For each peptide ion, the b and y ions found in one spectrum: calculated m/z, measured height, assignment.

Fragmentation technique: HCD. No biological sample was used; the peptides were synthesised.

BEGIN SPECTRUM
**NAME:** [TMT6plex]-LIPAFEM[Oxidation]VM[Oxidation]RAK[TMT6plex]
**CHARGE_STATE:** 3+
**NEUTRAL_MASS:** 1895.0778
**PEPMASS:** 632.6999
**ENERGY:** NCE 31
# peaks
343.254 <667> [b1], 376.276 <222> [y1], 447.313 <222> [y2], 456.338 <1000> [b2], 498.780 <111> [y6++], 624.428 <111> [b4], 720.881 <444> [y10++], 771.497 <111> [b5]
777.423 <111> [y11++], 900.539 <222> [b6]
END SPECTRUM

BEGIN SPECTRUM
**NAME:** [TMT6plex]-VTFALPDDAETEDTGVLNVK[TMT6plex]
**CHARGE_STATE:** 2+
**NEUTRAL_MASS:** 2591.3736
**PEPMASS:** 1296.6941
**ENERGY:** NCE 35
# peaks
329.239 <320> [b1], 376.276 <360> [y1], 430.286 <270> [b2], 475.344 <180> [y2], 577.355 <380> [b3], 589.387 <260> [y3], 648.392 <1000> [b4], 702.471 <220> [y4]
761.476 <750> [b5], 801.540 <40> [y5], 858.561 <110> [y6], 959.609 <200> [y7], 973.556 <90> [b7], 1074.636 <80> [y8], 1088.583 <120> [b8], 1159.620 <30> [b9]
1203.678 <40> [y9], 1288.662 <180> [b10], 1304.726 <60> [y10], 1389.710 <20> [b11], 1433.769 <20> [y11], 1504.806 <80> [y12], 1518.753 <20> [b12], 1619.833 <30> [y13]
1633.779 <20> [b13], 1734.827 <10> [b14], 1944.996 <10> [y16]
END SPECTRUM

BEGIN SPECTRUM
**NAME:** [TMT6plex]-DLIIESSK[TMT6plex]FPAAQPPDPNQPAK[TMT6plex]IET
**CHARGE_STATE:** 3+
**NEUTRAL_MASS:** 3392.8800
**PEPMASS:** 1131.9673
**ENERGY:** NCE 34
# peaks
345.197 <180> [b1], 458.281 <230> [b2], 571.365 <260> [b3], 613.851 <50> [y9++], 672.911 <270> [b8++], 684.449 <130> [b4], 719.450 <70> [y4], 719.891 <30> [y11++]
746.445 <540> [b9++], 768.417 <1000> [y12++], 790.487 <20> [y5], 794.971 <60> [b10++], 813.492 <120> [b5], 830.490 <360> [b11++], 866.008 <470> [b12++], 887.540 <430> [y6]
900.524 <40> [b6], 930.038 <920> [b13++], 952.010 <20> [y16++], 987.556 <30> [b7], 1015.599 <40> [y7], 1084.604 <180> [b16++], 1129.641 <20> [y8], 1190.152 <10> [b18++]
1226.694 <430> [y9], 1341.721 <30> [y10], 1344.814 <60> [b8], 1355.726 <20> [y21++], 1438.774 <60> [y11], 1491.882 <100> [b9], 1535.827 <220> [y12], 1659.972 <20> [b11]
1859.068 <70> [b13], 1903.012 <10> [y16]
END SPECTRUM

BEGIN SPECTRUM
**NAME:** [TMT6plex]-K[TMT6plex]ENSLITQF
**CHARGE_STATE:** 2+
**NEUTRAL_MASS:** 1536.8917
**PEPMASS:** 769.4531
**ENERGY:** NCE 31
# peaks
166.086 <20> [y1], 294.145 <70> [y2], 395.193 <80> [y3], 459.276 <150> [b4++], 508.277 <10> [y4], 515.818 <710> [b5++], 572.361 <1000> [b6++], 587.428 <40> [b1]
622.884 <670> [b7++], 686.914 <680> [b8++], 716.471 <30> [b2], 830.514 <30> [b3], 917.546 <90> [b4], 1030.630 <300> [b5], 1143.714 <410> [b6], 1244.761 <150> [b7]
END SPECTRUM

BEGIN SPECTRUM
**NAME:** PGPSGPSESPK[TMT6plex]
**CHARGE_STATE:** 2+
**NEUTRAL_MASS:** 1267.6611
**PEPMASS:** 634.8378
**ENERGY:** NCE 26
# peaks
155.081 <110> [b2], 252.134 <20> [b3], 339.166 <110> [b4], 376.276 <70> [y1], 396.188 <170> [b5], 437.248 <130> [y6++], 465.758 <100> [y7++], 473.328 <430> [y2]
509.274 <30> [y8++], 557.801 <1000> [y9++], 560.361 <370> [y3], 580.273 <30> [b7], 586.311 <440> [y10++]
END SPECTRUM

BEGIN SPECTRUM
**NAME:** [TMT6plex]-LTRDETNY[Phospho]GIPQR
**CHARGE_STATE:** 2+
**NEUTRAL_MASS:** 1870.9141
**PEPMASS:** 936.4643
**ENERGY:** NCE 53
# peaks
175.119 <1000> [y1], 303.178 <80> [y2], 343.254 <570> [b1], 400.230 <510> [y3], 444.302 <210> [b2], 473.264 <30> [b6++], 513.314 <50> [y4], 530.285 <100> [b7++]
570.336 <40> [y5], 600.403 <130> [b3], 715.430 <100> [b4], 844.473 <30> [b5], 1059.563 <60> [b7]
END SPECTRUM

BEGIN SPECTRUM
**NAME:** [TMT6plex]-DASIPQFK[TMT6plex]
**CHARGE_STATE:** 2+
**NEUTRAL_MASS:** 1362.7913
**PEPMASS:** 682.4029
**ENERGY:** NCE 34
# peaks
345.197 <210> [b1], 374.731 <30> [y4++], 376.276 <170> [y1], 416.234 <150> [b2], 503.266 <580> [b3], 523.344 <170> [y2], 616.350 <570> [b4], 651.403 <50> [y3]
713.403 <30> [b5], 748.456 <1000> [y4], 841.462 <40> [b6], 861.540 <50> [y5], 948.572 <40> [y6], 988.530 <20> [b7], 1019.609 <50> [y7]
END SPECTRUM

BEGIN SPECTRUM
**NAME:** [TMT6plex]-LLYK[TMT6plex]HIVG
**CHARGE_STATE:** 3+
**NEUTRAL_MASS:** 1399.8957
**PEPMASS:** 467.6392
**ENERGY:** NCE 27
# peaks
175.108 <50> [y2], 288.192 <20> [y3], 425.251 <10> [y4], 456.338 <20> [b2], 488.833 <480> [b4++], 557.363 <1000> [b5++], 613.905 <90> [b6++]
END SPECTRUM

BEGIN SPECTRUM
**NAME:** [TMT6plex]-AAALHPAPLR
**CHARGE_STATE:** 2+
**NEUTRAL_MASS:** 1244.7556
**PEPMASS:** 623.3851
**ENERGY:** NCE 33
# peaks
175.119 <560> [y1], 301.207 <430> [b1], 347.216 <320> [b5++], 372.244 <320> [b2], 385.256 <260> [y3], 395.742 <70> [b6++], 431.261 <380> [b7++], 443.282 <560> [b3]
456.293 <60> [y4], 473.285 <30> [y9++], 479.787 <40> [b8++], 536.329 <310> [b9++], 553.346 <970> [y5], 556.366 <1000> [b4], 690.405 <450> [y6], 693.424 <930> [b5]
790.477 <70> [b6], 803.489 <200> [y7], 861.514 <350> [b7], 874.526 <230> [y8], 945.563 <370> [y9], 1071.651 <200> [b9]
END SPECTRUM

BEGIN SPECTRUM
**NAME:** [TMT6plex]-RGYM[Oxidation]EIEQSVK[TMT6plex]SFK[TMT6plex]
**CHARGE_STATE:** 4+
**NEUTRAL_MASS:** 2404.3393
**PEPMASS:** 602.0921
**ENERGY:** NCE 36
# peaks
193.639 <30> [b1++], 222.150 <50> [b2++], 303.682 <30> [b3++], 376.276 <570> [y1], 377.199 <70> [b4++], 386.271 <110> [b1], 441.721 <440> [b5++], 484.321 <460> [y4++]
498.263 <140> [b6++], 523.344 <230> [y2], 533.855 <330> [y5++], 562.784 <200> [b7++], 577.371 <1000> [y6++], 599.331 <110> [b11+++], 610.376 <610> [y3], 626.813 <150> [b8++]
628.341 <50> [b12+++], 641.400 <840> [y7++], 670.329 <110> [b9++], 705.922 <980> [y8++], 762.464 <330> [y9++], 826.985 <80> [y10++], 900.503 <80> [y11++]
END SPECTRUM

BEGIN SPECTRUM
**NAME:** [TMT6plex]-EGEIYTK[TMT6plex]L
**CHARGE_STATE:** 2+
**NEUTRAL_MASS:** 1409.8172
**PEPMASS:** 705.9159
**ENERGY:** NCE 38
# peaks
359.213 <610> [b1], 416.234 <180> [b2], 489.360 <320> [y2], 545.277 <1000> [b3], 590.407 <400> [y3], 640.369 <90> [b7++], 658.361 <480> [b4], 753.471 <370> [y4]
821.424 <270> [b5], 866.555 <150> [y5], 922.472 <160> [b6], 1052.619 <110> [y7]
END SPECTRUM

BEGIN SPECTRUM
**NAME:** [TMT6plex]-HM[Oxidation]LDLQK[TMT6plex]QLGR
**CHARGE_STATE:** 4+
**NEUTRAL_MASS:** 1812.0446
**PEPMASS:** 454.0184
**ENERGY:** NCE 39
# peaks
175.119 <160> [y1], 184.118 <250> [b1++], 232.140 <100> [y2], 257.636 <420> [b2++], 314.178 <50> [b3++], 345.224 <80> [y3], 367.229 <1000> [b1], 371.691 <300> [b4++]
396.242 <20> [y8+++], 415.774 <330> [y5++], 428.233 <10> [b5++], 473.283 <90> [y4], 479.803 <300> [y6++], 514.265 <110> [b2], 536.345 <410> [y7++], 593.859 <310> [y8++]
650.401 <80> [y9++], 742.376 <40> [b4], 791.463 <10> [b9++]
END SPECTRUM

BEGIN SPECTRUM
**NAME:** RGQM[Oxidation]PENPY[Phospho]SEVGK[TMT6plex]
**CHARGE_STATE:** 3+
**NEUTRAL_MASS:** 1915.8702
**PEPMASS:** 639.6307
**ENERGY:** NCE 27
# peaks
266.686 <50> [y3++], 376.276 <170> [y1], 415.185 <120> [b7++], 433.297 <1000> [y2], 463.711 <60> [b8++], 489.224 <250> [b4], 532.366 <380> [y3], 544.765 <890> [y7++]
585.226 <260> [b9++], 601.786 <100> [y8++], 628.742 <80> [b10++], 661.408 <110> [y4], 693.263 <130> [b11++], 714.834 <120> [y10++], 715.319 <220> [b6], 742.797 <80> [b12++]
748.440 <460> [y5], 829.362 <780> [b7], 1169.445 <70> [b9], 1385.519 <60> [b11]
END SPECTRUM

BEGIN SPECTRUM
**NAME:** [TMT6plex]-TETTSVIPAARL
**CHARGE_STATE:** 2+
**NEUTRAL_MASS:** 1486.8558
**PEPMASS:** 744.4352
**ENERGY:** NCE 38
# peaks
288.203 <120> [y2], 331.218 <590> [b1], 359.240 <70> [y3], 430.277 <40> [y4], 460.260 <710> [b2], 527.330 <730> [y5], 561.308 <310> [b3], 640.414 <230> [y6]
662.356 <240> [b4], 678.888 <520> [b11++], 739.482 <130> [y7], 749.388 <790> [b5], 826.515 <210> [y8], 848.456 <1000> [b6], 927.562 <190> [y9], 961.540 <830> [b7]
1028.610 <330> [y10], 1058.593 <10> [b8], 1129.630 <50> [b9], 1157.652 <240> [y11], 1200.667 <60> [b10]
END SPECTRUM